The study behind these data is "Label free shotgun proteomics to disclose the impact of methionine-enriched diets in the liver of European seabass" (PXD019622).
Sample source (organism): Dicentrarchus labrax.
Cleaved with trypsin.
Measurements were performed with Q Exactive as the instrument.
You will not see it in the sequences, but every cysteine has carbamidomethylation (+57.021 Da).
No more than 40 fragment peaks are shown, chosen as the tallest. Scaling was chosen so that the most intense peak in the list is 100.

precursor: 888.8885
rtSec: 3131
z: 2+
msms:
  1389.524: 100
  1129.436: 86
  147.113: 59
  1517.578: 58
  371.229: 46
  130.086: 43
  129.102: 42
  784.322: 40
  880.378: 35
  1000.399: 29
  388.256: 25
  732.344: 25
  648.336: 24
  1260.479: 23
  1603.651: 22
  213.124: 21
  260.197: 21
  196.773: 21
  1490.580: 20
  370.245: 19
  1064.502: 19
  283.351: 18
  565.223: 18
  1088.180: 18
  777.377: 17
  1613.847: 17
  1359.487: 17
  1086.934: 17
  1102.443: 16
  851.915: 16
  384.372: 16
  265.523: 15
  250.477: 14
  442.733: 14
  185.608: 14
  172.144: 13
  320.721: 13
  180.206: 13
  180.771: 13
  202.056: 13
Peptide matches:
#1 (-17.03)-QSDNREASEEMEQLK (confidence 99%)
Elemental formula: C70H113N21O31S
Calculated monoisotopic mass: 1775.7632 Da
Mass error: -0.4 ppm
Bond coverage: 9 of 14
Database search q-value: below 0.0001
Observed mass: 1775.762 Da
Residues whose order the peaks leave open: Q1-D3, N4-E6, S8-E9
Fragment assignments: 147.11 -> y1 +K, 260.20 -> y2 +L, 388.26 -> y3 +Q, 648.34 -> y5 +ME, 777.38 -> y6 +E, 1064.50 -> y9 +ASE, 732.34 -> y12 2+ +NRE, 784.32 -> b7, 1000.40 -> b9 +SE, 1129.44 -> b10 +E, 565.22 -> b10 2+, 1260.48 -> b11 +M, 1389.52 -> b12 +E, 1517.58 -> b13 +Q, 129.10 -> y1-H2O, 130.09 -> y1-NH3, 370.25 -> y3-H2O, 371.23 -> y3-NH3, 880.38 -> precursor-NH3 2+